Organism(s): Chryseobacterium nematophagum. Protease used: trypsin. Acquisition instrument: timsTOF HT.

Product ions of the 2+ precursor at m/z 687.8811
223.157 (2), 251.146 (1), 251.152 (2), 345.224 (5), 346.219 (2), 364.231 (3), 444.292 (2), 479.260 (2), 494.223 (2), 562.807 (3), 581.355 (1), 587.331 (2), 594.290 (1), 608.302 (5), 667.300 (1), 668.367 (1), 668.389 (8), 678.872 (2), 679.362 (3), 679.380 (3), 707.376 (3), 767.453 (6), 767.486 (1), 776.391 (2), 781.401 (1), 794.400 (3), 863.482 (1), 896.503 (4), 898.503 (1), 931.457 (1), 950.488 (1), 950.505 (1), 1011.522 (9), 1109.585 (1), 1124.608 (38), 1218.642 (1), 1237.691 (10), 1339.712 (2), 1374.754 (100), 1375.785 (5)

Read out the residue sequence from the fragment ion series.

The precursor ion at m/z 687.8811 carries charge 2+, so its neutral mass is 1373.748 Da.

y series, reading in from the C-terminus, initial value water plus a proton (19.018):
y 345.224: +326.206 = a gap of unknown composition
y 444.292: +99.068 = V
y 581.355: +137.063 = H
y 668.389: +87.034 = S
y 767.453: +99.064 = V
y 896.503: +129.050 = E
y 1011.522: +115.019 = D
y 1124.608: +113.086 = L/I
y 1237.691: +113.083 = L/I
Step from the final y ion to the whole peptide (MH+): 137.06 = H

b series, N-terminal residue first, counted from a proton (1.007):
b2 251.152: +250.145 = a gap that could be H + L/I
b3 364.231: +113.079 = L/I
b4 479.260: +115.029 = D
b5 608.302: +129.042 = E
b6 707.376: +99.074 = V
b7 794.400: +87.024 = S
b8 931.457: +137.057 = H

The steps fix HLLDEVSHV<gap 326.206>, where a mass stands for residues that they leave open. L = Leu or Ile.

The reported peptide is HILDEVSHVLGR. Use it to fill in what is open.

LGR weighs 326.207, for the gap of 326.206.
Its calculated mass is 1373.742 Da, and the precursor gives 1373.748.

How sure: high
Peaks accounted for:
mz,ion
223.157,a2
251.152,b2
345.224,y3
346.219,b3-18
364.231,b3
444.292,y4
479.260,b4
562.807,y10^2+
581.355,y5
608.302,b5
668.389,y6
678.872,precursor-18^2+
679.362,precursor-17^2+
679.380,a6
707.376,b6
767.453,y7
776.391,b7-18
794.400,b7
896.503,y8
931.457,b8
1011.522,y9
1124.608,y10
1237.691,y11
1374.754,precursor